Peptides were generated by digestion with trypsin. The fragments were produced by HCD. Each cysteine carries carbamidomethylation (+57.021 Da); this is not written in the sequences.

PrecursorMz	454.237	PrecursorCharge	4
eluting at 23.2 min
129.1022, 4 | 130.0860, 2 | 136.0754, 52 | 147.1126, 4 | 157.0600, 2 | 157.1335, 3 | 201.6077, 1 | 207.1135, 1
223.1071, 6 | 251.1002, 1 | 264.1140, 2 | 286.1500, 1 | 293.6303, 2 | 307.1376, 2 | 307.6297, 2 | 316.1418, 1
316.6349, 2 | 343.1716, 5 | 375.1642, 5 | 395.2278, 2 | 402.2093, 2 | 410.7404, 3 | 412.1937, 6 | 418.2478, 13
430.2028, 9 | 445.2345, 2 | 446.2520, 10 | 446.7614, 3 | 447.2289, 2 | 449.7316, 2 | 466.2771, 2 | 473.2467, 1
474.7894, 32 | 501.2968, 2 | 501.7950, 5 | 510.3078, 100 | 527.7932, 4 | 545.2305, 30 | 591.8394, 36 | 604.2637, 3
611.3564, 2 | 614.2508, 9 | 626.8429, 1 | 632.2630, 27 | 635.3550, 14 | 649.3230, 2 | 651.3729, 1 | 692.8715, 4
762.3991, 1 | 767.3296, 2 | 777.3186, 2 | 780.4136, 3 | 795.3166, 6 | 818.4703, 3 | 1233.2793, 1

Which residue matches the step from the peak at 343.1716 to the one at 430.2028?
The residue matching the gap of 87.0312 is serine (S), residue mass 87.0320.

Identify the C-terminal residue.
Residue: lysine (K).

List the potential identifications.
REGSDSYAITFRARGK (very strong, 99%)

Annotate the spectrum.
147.1126 [y1], 418.2478 [y7^2+], 474.7894 [y8^2+], 510.3078 [y9^2+], 591.8394 [y10^2+], 635.3550 [y11^2+], 692.8715 [y12^2+], 286.1500 [b2], 343.1716 [b3], 430.2028 [b4], 545.2305 [b5], 632.2630 [b6], 316.6349 [b6^2+], 129.1022 [y1-H2O], 130.0860 [y1-NH3], 466.2771 [y8-NH3^2+], 501.7950 [y9-NH3^2+], 626.8429 [y11-NH3^2+], 412.1937 [b4-H2O], 264.1140 [b5-H2O^2+], 614.2508 [b6-H2O], 307.6297 [b6-H2O^2+], 777.3186 [b7-H2O], 402.2093 [a4], 604.2637 [a6], 449.7316 [parent-H2O^4+], 223.1071 [int(SY-CO)], 251.1002 [int(SY)], 136.0754 [Y immonium]

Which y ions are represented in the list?
y1, y7, y8, y9, y10, y11 and y12.

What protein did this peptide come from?
1-phosphatidylinositol 4,5-bisphosphate phosphodiesterase gamma-2 (PLCG2, P16885), residues 674 to 689.